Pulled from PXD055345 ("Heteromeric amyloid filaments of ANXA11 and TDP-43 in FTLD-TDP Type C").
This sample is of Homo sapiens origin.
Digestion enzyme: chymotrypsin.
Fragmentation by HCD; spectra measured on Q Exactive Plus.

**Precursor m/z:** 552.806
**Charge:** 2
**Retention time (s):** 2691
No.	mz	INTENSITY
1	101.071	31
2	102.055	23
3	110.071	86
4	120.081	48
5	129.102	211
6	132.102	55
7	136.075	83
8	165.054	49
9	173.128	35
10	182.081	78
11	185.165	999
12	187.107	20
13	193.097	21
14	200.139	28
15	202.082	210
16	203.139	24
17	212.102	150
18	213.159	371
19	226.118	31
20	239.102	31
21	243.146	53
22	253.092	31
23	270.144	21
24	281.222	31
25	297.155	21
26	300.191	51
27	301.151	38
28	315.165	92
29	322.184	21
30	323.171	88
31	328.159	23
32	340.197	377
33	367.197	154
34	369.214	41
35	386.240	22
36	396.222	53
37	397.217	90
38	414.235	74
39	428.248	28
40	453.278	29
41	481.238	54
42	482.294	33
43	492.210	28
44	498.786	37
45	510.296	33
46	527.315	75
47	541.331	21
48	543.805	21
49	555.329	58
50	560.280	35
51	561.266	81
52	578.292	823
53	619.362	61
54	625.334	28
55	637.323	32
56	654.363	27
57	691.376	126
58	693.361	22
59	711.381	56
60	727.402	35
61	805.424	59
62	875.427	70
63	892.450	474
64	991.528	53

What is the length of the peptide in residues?
It contains 10 residues.

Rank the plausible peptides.
LVSNLPNKGY
Est. probability: 99%

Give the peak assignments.
136.075 Y immonium, 182.081 y1, 185.165 a2, 187.107 int VS, 202.082 int SN, 212.102 int PN, 213.159 b2, 239.102 y2, 243.146 int NK, 297.155 int SNL-H2O, 300.191 b3, 301.151 int VSN, 315.165 int SNL, 340.197 int PNK, 367.197 y3, 386.240 a4, 396.222 b4-H2O, 397.217 int PNKG, 414.235 b4, 453.278 int LPNK, 481.238 y4, 510.296 b5-NH3, 527.315 b5, 543.805 p-H2O++, 561.266 y5-NH3, 578.292 y5, 691.376 y6, 805.424 y7, 875.427 y8-NH3, 892.450 y8, 991.528 y9

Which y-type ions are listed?
y1, y2, y3, y4, y5, y6, y7, y8 and y9.

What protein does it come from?
Zinc finger protein 638 (ZNF638, Q14966), residues 908 to 917.

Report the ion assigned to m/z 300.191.
The annotation at m/z 300.191 is b3, which stands for the first 3 residues (LVS), charge 1+.